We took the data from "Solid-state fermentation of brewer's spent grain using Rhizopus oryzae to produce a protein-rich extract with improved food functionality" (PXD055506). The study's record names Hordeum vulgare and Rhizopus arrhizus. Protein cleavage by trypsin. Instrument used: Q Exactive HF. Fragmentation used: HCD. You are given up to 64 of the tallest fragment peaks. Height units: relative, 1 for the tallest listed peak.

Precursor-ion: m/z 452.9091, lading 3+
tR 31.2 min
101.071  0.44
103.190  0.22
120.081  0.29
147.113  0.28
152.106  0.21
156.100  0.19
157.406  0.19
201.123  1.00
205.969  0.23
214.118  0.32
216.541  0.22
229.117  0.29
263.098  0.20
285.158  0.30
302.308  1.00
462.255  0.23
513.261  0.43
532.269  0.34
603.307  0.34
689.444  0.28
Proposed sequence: DIVNAIQAGAQEK [90%]
Modified residues: none
Formula: C57H97N17O21
Calculated monoisotopic mass: 1355.7045 Da
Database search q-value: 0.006
Precursor neutral mass: 1355.705 Da
Assignments: {"imm(Q)": 101.071, "y1": 147.113, "a2": 201.123, "b2": 229.117, "b5": 513.261, "y5": 532.269, "y6": 603.307}